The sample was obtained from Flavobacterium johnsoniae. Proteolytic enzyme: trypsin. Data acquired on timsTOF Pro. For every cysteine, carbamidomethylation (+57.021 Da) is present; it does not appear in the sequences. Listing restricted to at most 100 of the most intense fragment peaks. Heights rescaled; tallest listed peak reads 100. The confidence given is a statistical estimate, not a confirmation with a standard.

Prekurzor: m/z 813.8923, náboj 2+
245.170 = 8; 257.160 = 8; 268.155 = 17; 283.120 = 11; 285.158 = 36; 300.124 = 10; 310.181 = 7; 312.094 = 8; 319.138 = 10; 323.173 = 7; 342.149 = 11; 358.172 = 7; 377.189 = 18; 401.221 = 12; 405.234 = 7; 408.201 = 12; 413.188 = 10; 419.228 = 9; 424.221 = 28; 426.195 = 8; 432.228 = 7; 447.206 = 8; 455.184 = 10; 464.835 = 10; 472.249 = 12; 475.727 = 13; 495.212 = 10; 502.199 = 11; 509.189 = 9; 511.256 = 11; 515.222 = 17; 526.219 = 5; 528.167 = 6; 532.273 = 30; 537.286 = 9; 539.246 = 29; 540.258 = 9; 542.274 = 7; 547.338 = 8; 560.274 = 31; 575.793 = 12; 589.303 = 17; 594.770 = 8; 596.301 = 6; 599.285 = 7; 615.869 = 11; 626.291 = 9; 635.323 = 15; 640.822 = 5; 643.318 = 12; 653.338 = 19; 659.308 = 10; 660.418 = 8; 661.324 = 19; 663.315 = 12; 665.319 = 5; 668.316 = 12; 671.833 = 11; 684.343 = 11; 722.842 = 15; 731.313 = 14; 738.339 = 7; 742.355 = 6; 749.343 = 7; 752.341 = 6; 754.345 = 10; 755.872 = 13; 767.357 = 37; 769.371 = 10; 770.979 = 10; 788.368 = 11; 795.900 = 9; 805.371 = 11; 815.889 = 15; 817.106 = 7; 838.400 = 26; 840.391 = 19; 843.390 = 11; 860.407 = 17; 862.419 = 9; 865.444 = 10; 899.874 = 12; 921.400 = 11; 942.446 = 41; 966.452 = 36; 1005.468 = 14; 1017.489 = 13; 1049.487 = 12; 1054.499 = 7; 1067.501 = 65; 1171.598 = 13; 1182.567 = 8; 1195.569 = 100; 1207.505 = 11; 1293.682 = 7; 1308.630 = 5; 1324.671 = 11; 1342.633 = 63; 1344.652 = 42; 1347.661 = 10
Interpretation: NGIFQTQADIDNYK
Estimated probability: 0.99
Share of listed intensity explained: 39%
From protein: TonB-linked outer membrane protein, SusC/RagA family (SAMN05444388_101374, A0A1M5GE35)
Position in protein: 831-844
Taxon: Flavobacterium johnsoniae
Precursor neutral mass: 1625.770 Da
Order not shown by the fragments: N1-I3, D9-I10, Y13-K14
Ions assigned:
310.181: y2
424.221: y3
539.246: y4
767.357: y6
838.400: y7
966.452: y8
1067.501: y9
1195.569: y10
1342.633: y11
285.158: b3
432.228: b4
560.274: b5
661.324: b6
749.343: y6-H2O
1049.487: y9-H2O
663.315: y11-NH3²⁺
542.274: b5-H2O
643.318: b6-H2O
843.390: b8-NH3
257.160: a3
805.371: precursor-NH3²⁺
358.172: internal QTQ